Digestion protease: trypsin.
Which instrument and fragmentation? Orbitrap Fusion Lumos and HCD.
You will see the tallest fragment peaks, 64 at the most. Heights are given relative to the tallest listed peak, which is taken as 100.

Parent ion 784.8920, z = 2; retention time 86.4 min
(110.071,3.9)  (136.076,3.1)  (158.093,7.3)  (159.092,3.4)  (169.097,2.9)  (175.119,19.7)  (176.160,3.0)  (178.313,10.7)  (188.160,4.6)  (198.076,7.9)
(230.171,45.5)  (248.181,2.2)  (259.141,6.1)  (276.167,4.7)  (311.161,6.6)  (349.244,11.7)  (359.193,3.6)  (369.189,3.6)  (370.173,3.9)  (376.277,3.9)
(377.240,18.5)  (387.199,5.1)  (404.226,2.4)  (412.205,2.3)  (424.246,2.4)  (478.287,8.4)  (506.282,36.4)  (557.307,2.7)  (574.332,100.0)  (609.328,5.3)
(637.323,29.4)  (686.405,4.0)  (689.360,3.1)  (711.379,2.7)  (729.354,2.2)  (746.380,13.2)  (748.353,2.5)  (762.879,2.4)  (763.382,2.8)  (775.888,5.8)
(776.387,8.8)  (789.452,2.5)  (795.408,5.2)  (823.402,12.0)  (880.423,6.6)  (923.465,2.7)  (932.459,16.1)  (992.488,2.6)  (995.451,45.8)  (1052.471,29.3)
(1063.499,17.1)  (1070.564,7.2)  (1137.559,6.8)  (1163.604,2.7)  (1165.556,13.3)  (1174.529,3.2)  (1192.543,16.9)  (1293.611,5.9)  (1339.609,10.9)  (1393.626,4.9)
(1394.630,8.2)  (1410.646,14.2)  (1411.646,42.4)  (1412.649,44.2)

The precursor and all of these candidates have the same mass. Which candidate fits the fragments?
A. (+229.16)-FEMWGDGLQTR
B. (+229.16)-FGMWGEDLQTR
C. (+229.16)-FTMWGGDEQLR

Pick A, (+229.16)-FEMWGDGLQTR.

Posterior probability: 0.99
Explained peaks: 175.119: y1 +R; 276.167: y2 +T; 404.226: y3 +Q; 574.332: y5 +GL; 689.360: y6 +D; 746.380: y7 +G; 932.459: y8 +W; 1063.499: y9 +M; 1192.543: y10 +E; 377.240: b1 +(+229.16)-F; 506.282: b2 +E; 637.323: b3 +M; 823.402: b4 +W; 880.423: b5 +G; 995.451: b6 +D; 1052.471: b7 +G; 1165.556: b8 +L; 1293.611: b9 +Q; 158.093: y1-NH3; 259.141: y2-NH3; 387.199: y3-NH3; 557.307: y5-NH3; 729.354: y7-NH3; 1174.529: y10-H2O; 349.244: a1; 478.287: a2; 609.328: a3; 795.408: a4; 1137.559: a8; 775.888: precursor-H2O²⁺; 159.092: imm W; 230.171: cleaved tag; 776.387: precursor-H2O²⁺ isotope